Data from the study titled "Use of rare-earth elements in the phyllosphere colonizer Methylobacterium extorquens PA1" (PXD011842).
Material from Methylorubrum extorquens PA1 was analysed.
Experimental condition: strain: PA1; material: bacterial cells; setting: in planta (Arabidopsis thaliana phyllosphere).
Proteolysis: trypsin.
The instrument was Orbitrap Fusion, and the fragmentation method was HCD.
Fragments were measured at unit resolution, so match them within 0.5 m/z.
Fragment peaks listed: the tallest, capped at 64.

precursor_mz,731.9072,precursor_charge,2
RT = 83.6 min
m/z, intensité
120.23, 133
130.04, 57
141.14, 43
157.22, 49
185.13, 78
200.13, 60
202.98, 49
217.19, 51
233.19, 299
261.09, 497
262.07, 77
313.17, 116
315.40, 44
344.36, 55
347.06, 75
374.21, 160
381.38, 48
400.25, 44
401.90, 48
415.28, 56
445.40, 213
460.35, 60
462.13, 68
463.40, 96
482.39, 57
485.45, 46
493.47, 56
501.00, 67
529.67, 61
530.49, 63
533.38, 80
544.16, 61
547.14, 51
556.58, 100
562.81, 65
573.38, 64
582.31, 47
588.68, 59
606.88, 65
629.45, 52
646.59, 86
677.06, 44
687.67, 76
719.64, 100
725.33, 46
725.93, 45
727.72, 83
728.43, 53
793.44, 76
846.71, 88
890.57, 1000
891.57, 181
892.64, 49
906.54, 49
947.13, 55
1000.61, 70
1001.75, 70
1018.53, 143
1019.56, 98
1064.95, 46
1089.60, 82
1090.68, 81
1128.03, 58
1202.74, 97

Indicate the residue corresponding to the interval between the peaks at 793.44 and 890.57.
Spacing 97.13 -> proline (P), residue mass 97.05.

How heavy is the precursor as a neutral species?
1461.800 Da, obtained as 2 × (m/z − 1.00728).

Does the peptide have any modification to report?
Nope.

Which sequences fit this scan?
FLLAQPFLADTAR (99%)

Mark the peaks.
| m/z | ion |
|---|---|
| 157.22 | y1-H2O |
| 233.19 | a2 |
| 261.09 | b2 |
| 347.06 | y3 |
| 374.21 | b3 |
| 445.40 | b4 |
| 462.13 | y4 |
| 533.38 | y5 |
| 556.58 | b5-NH3 |
| 573.38 | b5 |
| 629.45 | y6-NH3 |
| 646.59 | y6 |
| 793.44 | y7 |
| 890.57 | y8 |
| 891.57 | y8 iso1 |
| 1000.61 | y9-H2O |
| 1001.75 | b9 |
| 1018.53 | y9 |
| 1019.56 | y9 iso1 |
| 1089.60 | y10 |
| 1202.74 | y11 |